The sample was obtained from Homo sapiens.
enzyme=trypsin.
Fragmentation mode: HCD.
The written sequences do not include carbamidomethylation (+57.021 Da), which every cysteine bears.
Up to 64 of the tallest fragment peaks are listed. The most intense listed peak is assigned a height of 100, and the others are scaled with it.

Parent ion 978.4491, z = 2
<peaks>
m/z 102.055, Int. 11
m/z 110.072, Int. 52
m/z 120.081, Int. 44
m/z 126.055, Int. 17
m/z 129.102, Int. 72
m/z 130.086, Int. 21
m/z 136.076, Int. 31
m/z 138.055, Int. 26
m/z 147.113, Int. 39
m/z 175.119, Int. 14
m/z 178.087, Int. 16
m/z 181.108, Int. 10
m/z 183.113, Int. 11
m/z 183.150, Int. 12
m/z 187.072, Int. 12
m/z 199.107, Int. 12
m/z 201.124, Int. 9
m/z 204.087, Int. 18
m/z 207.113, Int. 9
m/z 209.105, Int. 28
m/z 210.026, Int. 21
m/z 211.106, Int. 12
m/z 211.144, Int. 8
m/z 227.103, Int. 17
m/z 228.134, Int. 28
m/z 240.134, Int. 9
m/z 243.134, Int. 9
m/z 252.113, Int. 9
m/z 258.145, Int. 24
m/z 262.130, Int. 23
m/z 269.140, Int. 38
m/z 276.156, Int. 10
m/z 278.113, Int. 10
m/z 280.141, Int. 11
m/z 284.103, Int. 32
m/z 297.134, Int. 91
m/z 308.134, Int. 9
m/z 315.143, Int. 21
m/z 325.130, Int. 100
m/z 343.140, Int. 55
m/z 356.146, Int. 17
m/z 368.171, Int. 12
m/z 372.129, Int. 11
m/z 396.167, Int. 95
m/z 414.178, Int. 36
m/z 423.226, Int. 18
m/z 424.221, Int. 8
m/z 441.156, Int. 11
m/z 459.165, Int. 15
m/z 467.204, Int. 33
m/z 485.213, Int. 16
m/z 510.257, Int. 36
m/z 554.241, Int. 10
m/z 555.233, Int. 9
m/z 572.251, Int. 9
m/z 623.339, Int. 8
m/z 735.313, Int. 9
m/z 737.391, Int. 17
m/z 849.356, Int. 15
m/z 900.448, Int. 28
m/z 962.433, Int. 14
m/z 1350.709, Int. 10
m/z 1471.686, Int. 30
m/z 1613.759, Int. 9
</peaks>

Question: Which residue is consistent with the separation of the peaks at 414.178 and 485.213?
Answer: The distance between the peaks is 71.035, which fits the residue mass of alanine (A), 71.037.

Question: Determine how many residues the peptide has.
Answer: Peptide length = 16 residues.

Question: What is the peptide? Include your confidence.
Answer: [+42.0106]-YHAAPCNSIYNISFEK
Est. probability: 99%
Not ruled out: n/a

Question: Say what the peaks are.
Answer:
immonium E: 102.055
immonium H: 110.072
immonium F: 120.081
y1-18: 129.102
y1-17: 130.086
immonium Y: 136.076
y1: 147.113
a1: 178.087
internal-HA-28: 181.108
internal-SI-18: 183.113
internal-SI: 201.124
internal-HA: 209.105
internal-NI: 228.134
internal-AAP: 240.134
y2-18: 258.145
y2: 276.156
internal-YN: 278.113
internal-HAA: 280.141
a2: 315.143
b2-18: 325.130
b2: 343.140
b3-18: 396.167
b3: 414.178
y3: 423.226
internal-PCNS: 459.165
b4-18: 467.204
b4: 485.213
y4: 510.257
internal-PCNSI: 572.251
y5: 623.339
internal-PCNSIY: 735.313
y6: 737.391
y7: 900.448
y12: 1471.686
y14: 1613.759